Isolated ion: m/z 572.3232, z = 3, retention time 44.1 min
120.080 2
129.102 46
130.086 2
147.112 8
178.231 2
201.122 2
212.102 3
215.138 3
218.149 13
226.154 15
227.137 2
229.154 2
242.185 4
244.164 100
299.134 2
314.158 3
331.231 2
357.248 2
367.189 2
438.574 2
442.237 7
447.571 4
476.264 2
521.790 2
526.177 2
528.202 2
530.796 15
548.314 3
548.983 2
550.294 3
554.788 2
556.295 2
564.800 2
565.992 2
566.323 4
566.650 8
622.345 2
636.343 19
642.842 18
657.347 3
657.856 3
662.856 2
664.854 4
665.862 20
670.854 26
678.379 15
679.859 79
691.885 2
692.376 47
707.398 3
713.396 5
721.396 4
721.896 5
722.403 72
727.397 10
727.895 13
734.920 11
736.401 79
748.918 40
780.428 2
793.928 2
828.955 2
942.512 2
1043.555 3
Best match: RQRYEILTPNSIPK - 90%
Chemical formula: C76H127N23O22 | Matched intensity: 58% | Bond coverage: 6 of 13 | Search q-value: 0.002 | Taxon: Homo sapiens | Precursor neutral mass: 1713.948 Da
Peak annotations: {"244.164": "y2", "736.401": "b12++", "679.859": "b11++", "129.102": "y1-H2O", "670.854": "b11-H2O++", "636.343": "b10++", "530.796": "b8++", "226.154": "y2-H2O", "727.895": "b12-H2O++ isotope", "727.397": "b12-H2O++", "147.112": "y1", "566.650": "prec-NH3+++", "566.323": "prec-H2O+++", "215.138": "int(LT)", "1043.555": "b8-NH3", "212.102": "int(PN)", "367.189": "b5++", "942.512": "b7-NH3", "201.122": "int(SI)", "299.134": "int(PNS)", "130.086": "y1-NH3", "227.137": "y2-NH3", "521.790": "b8-H2O++", "357.248": "y3"}

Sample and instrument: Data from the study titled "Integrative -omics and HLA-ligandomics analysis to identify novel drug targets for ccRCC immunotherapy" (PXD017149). Organism(s): Homo sapiens. HLA ligandomics of clear cell renal cell carcinoma tumors, paired non-tumor kidney tissue and benign tissues was used to find tumor-exclusive HLA-presented peptides. These were intersected with ccRCC-enriched pathway genes from transcriptomics to propose immunotherapy targets. Conditions of this sample: material: tumor tissue; clinical group: clear cell renal cell carcinoma; extract: HLA class II peptides (Tü39 and L243 immunoprecipitation). Sample preparation did not include digestion with a protease. Acquisition details: instrument LTQ Orbitrap, fragmentation HCD.